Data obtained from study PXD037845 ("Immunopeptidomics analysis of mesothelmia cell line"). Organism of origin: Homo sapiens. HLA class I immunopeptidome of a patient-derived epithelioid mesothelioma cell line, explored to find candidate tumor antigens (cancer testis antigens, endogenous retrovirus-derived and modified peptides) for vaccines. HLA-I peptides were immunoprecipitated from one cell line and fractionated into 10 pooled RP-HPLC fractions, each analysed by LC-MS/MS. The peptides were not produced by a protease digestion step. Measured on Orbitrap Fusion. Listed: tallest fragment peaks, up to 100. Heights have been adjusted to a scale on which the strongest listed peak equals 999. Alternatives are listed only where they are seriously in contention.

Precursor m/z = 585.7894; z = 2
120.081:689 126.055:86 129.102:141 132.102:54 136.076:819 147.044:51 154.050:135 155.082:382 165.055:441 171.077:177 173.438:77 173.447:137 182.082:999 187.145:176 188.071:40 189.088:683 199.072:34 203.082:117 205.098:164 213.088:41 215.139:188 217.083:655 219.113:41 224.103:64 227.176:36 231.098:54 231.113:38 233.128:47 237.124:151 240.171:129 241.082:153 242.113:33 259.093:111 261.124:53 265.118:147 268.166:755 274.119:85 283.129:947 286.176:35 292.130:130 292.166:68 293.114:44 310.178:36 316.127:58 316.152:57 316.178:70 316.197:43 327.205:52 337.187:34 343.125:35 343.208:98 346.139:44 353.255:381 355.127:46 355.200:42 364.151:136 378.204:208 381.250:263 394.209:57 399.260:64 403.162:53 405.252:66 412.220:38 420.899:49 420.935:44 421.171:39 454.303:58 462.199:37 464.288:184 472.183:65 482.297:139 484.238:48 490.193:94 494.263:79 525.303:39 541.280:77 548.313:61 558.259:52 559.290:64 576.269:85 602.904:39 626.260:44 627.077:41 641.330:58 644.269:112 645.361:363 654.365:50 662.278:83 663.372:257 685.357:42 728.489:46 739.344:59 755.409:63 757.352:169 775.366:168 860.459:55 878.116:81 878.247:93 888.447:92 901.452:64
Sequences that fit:
  SEFGSPGLLTY - 99%
Calculated monoisotopic mass: 1169.5605 Da; Precursor mass error: +3.2 ppm; Backbone bonds with an ion: 8 of 10; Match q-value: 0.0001; From protein: Microtubule-associated protein 1S (MAP1S, Q66K74); Neutral mass: 1169.564 Da
Peaks accounted for:
120.081 immonium F
136.076 immonium Y
155.082 internal-PG
182.082 y1+
187.145 internal-LT-CO
189.088 a2+
199.072 b2-H2O+
205.098 internal-FG
215.139 internal-LT
217.083 b2+
224.103 internal-GSP-H2O
227.176 internal-LL
242.113 internal-GSP
265.118 y2-H2O+
268.166 internal-PGL
274.119 internal-FGS-H2O
283.129 y2+
292.130 internal-FGS
346.139 b3-H2O+
355.200 internal-SPGL
364.151 b3+
378.204 y3-H2O+
381.250 internal-PGLL
403.162 b4-H2O+
421.171 b4+
482.297 internal-PGLLT
490.193 b5-H2O+
548.313 y5-H2O+
644.269 b7-H2O+
645.361 y6-H2O+
662.278 b7+
663.372 y6+
757.352 b8-H2O+
775.366 b8+
860.459 a9+
888.447 b9+